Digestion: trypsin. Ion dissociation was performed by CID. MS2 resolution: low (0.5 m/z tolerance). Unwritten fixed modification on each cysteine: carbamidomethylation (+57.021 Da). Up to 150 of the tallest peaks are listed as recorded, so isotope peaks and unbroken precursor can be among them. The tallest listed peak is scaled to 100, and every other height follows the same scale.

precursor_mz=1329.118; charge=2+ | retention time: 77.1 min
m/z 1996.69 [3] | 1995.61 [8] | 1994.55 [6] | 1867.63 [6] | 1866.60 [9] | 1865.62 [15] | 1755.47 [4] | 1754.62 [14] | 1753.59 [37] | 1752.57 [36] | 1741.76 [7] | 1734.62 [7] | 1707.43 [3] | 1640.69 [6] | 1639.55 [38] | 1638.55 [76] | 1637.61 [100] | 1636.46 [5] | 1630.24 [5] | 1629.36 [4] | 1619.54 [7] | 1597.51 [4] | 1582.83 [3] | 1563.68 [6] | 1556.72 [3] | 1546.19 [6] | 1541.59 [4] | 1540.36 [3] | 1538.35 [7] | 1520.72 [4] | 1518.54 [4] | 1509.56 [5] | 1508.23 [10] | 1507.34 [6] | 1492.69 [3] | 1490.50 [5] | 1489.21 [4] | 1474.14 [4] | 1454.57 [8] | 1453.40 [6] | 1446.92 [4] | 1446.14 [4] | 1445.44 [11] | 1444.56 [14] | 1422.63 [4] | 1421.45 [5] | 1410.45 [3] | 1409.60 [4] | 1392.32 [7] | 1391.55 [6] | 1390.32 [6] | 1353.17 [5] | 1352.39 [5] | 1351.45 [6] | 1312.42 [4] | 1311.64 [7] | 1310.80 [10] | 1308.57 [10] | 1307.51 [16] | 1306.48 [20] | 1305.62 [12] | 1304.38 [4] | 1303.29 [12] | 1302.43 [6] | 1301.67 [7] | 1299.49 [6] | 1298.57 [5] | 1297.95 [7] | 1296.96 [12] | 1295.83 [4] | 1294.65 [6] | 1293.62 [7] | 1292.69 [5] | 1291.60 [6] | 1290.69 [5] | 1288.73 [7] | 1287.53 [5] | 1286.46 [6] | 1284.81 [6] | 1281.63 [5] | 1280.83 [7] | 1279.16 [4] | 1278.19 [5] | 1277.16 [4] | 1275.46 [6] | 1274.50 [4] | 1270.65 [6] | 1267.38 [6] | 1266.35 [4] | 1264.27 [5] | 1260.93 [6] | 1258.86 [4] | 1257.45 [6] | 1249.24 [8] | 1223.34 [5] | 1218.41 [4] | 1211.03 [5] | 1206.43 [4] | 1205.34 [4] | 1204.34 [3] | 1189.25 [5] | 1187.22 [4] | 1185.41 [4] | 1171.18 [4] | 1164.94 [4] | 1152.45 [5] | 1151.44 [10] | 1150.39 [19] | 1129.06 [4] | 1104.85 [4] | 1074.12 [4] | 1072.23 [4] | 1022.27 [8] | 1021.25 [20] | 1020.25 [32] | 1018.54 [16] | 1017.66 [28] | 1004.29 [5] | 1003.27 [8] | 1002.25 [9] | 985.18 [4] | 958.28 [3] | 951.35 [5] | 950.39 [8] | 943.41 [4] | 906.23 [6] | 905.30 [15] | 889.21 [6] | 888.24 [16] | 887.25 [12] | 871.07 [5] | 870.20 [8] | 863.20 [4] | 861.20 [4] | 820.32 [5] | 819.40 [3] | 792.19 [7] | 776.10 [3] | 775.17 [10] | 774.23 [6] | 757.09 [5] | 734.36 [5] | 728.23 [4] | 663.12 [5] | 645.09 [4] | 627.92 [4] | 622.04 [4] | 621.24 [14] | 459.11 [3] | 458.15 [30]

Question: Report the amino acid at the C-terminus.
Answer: The residue is lysine (K).

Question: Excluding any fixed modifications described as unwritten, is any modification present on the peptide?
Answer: No, none to report.

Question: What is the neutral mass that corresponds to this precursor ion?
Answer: The value is 2656.221 Da, the product of (m/z − 1.00728) and 2.

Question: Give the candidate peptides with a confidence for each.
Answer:
#1 GDQTNFEIDPSFGVEASELYPDVK	0.99

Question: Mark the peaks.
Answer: 458.15 is y4, 459.11 is y4 M+1, 621.24 is y5, 645.09 is b6-H2O, 663.12 is b6, 734.36 is y6, 774.23 is b7-H2O, 775.17 is b7-NH3, 776.10 is b7-NH3 M+1, 792.19 is b7, 863.20 is y7, 887.25 is b8-H2O, 888.24 is b8-NH3, 889.21 is b8-NH3 M+1, 905.30 is b8, 906.23 is b8 M+1, 950.39 is y8, 951.35 is y8 M+1, 1002.25 is b9-H2O, 1020.25 is b9, 1150.39 is y10, 1151.44 is y10 M+1, 1204.34 is b11, 1306.48 is y12, 1307.51 is y12 M+1, 1351.45 is b12, 1352.39 is b12 M+1, 1490.50 is b14-NH3, 1636.46 is b15, 1637.61 is y15, 1638.55 is y15 M+1, 1734.62 is y16-H2O, 1752.57 is y16, 1753.59 is y16 M+1, 1865.62 is y17, 1866.60 is y17 M+1

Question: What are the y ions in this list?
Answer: y4, y5, y6, y7, y8, y10, y12, y15, y16 and y17.

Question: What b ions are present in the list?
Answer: b6, b7, b8, b9, b11, b12 and b15.

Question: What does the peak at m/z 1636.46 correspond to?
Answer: What appears at m/z 1636.46 is b15, namely the first 15 residues (GDQTNFEIDPSFGVE), charge 1+.